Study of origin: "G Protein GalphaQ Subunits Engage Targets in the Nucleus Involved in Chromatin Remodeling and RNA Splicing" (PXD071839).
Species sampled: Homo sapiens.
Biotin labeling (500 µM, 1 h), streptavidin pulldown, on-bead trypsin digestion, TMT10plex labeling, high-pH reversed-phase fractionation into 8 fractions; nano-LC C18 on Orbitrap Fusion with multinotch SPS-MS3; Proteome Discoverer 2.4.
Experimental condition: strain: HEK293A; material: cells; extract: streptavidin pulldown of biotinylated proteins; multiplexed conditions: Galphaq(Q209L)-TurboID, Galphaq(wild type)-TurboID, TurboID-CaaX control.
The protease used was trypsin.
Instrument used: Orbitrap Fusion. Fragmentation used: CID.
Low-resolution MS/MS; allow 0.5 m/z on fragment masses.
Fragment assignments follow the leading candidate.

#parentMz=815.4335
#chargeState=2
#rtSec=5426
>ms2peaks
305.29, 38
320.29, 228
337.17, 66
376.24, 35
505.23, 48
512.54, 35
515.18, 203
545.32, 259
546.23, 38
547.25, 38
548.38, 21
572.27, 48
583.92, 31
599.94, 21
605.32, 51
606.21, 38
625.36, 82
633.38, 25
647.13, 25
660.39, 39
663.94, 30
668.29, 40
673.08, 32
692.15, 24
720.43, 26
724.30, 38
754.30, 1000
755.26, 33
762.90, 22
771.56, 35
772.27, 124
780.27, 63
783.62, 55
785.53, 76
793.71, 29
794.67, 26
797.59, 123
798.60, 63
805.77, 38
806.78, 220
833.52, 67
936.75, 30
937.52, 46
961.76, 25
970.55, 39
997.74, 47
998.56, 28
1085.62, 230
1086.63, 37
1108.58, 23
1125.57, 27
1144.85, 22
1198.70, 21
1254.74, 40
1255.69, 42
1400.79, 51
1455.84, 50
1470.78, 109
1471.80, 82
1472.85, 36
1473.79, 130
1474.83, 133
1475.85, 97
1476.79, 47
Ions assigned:
376.24	b1+
505.23	b2+
545.32	y4+
546.23	y4+ 13C
605.32	a3+
633.38	b3+
660.39	y5+
720.43	b4+
797.59	y6+
798.60	y6+ 13C
806.78	prec-H2O++
833.52	b5+
970.55	b6+
1085.62	b7+
1086.63	b7+ 13C
1108.58	y9-NH3+
1125.57	y9+
1198.70	b8+
1254.74	y10+
1455.84	b10+
Call: [TMTpro]-AEQSLHDLQER [confident]
PTMs: a TMTpro tag on the N-terminus
Elemental formula: C62[13C]7H113N19[15N]2O24
Precursor mass error: +5.0 ppm
From protein: Stromal interaction molecule 1 (STIM1, Q13586)
Residues: 254-264
Protein's organism: Homo sapiens